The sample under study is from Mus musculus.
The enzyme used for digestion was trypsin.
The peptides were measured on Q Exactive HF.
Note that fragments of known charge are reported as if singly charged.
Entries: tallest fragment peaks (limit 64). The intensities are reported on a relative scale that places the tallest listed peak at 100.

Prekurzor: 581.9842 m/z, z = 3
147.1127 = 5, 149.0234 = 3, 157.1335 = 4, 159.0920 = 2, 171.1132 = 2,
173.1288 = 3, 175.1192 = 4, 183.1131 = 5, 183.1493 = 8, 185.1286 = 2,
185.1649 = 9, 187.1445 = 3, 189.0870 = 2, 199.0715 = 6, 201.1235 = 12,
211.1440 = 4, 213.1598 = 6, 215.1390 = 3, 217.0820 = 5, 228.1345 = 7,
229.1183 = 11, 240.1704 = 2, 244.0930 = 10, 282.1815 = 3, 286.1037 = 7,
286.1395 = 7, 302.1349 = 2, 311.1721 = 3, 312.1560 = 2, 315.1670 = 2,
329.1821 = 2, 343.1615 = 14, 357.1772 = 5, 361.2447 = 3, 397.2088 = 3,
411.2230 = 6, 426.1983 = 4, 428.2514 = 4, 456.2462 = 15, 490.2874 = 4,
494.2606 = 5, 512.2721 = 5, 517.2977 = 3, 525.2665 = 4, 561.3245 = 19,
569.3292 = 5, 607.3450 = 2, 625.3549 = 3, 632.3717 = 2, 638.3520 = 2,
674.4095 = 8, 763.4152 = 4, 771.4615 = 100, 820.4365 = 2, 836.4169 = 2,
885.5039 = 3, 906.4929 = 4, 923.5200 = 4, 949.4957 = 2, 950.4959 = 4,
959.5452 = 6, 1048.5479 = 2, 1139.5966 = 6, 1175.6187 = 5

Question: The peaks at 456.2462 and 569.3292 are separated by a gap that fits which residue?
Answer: Here the gap is 113.0830, a match for leucine or isoleucine (L/I) with its residue mass of 113.0841.

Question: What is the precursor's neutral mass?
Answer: Take the m/z, subtract 1.00728, multiply what remains by 3, and you get 1742.931 Da.

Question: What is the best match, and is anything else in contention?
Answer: IDGAVISESTPIAETIK
Match confidence: 0.99

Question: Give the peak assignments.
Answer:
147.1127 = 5 y1, 149.0234 = 3 unassigned, 157.1335 = 4 int(IA-CO), 159.0920 = 2 unassigned, 171.1132 = 2 int(AV),
173.1288 = 3 unassigned, 175.1192 = 4 unassigned, 183.1131 = 5 unassigned, 183.1493 = 8 int(PI-CO), 185.1286 = 2 int(IA),
185.1649 = 9 int(VI-CO), 187.1445 = 3 int(TI-CO), 189.0870 = 2 int(ST), 199.0715 = 6 int(SE-H2O), 201.1235 = 12 a2,
211.1440 = 4 int(PI), 213.1598 = 6 int(VI), 215.1390 = 3 int(TI), 217.0820 = 5 int(SE), 228.1345 = 7 int(GAV),
229.1183 = 11 b2, 240.1704 = 2 unassigned, 244.0930 = 10 int(DGA), 282.1815 = 3 int(PIA), 286.1037 = 7 unassigned,
286.1395 = 7 b3, 302.1349 = 2 int(AET), 311.1721 = 3 unassigned, 312.1560 = 2 unassigned, 315.1670 = 2 unassigned,
329.1821 = 2 a4, 343.1615 = 14 int(DGAV), 357.1772 = 5 b4, 361.2447 = 3 y3, 397.2088 = 3 unassigned,
411.2230 = 6 int(PIAE), 426.1983 = 4 unassigned, 428.2514 = 4 a5, 456.2462 = 15 b5, 490.2874 = 4 y4,
494.2606 = 5 unassigned, 512.2721 = 5 int(PIAET), 517.2977 = 3 unassigned, 525.2665 = 4 unassigned, 561.3245 = 19 y5,
569.3292 = 5 b6, 607.3450 = 2 unassigned, 625.3549 = 3 int(PIAETI), 632.3717 = 2 unassigned, 638.3520 = 2 b7-H2O,
674.4095 = 8 y6, 763.4152 = 4 unassigned, 771.4615 = 100 y7, 820.4365 = 2 unassigned, 836.4169 = 2 unassigned,
885.5039 = 3 unassigned, 906.4929 = 4 unassigned, 923.5200 = 4 unassigned, 949.4957 = 2 unassigned, 950.4959 = 4 unassigned,
959.5452 = 6 y9, 1048.5479 = 2 unassigned, 1139.5966 = 6 unassigned, 1175.6187 = 5 y11

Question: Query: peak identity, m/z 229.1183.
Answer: Peak at m/z 229.1183, assigned b2: the first 2 residues (ID), charge 1+.

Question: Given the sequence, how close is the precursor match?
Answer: The m/z should be 581.9840 in theory, so the error is +0.3 ppm.